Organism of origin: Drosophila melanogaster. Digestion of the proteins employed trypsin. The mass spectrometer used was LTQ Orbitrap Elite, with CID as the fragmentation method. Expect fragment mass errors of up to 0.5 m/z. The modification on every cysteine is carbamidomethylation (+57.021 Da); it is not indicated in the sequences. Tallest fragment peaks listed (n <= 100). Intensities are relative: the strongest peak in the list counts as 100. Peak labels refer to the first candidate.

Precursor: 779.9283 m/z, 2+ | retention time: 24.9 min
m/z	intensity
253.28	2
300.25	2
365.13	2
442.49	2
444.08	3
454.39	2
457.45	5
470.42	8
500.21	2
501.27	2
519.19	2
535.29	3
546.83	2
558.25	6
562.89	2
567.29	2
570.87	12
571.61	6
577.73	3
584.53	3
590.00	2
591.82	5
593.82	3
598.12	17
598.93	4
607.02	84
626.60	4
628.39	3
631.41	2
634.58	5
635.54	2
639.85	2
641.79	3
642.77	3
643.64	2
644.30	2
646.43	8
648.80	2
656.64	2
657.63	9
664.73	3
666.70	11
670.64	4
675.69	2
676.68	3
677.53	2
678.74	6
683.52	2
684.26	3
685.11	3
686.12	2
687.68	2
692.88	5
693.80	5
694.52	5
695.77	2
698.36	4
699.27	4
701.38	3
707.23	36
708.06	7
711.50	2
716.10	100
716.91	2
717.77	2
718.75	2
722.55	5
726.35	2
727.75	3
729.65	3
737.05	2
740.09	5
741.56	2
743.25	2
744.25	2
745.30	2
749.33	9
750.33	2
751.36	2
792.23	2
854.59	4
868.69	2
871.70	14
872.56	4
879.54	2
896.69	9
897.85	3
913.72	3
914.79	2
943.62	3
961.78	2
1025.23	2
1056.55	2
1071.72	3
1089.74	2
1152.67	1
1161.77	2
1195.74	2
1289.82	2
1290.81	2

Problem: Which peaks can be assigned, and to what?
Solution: 646.43 y(6), 1289.82 y(12), 470.42 b(4), 571.61 b(5), 670.64 b(6), 913.72 b(8), 607.02 b(11) 2+, 657.63 b(12) 2+, 707.23 b(13) 2+, 628.39 y(6)-H2O, 871.70 y(8)-H2O, 1071.72 y(10)-H2O, 253.28 b(2)-NH3, 896.69 b(8)-NH3, 598.12 b(11)-H2O 2+, 897.85 b(8)-NH3 13C

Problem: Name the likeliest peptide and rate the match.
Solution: RLAETVSRPSDTVK
Estimated confidence: probable
Other candidates: n/a

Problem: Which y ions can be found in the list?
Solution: y6 and y12.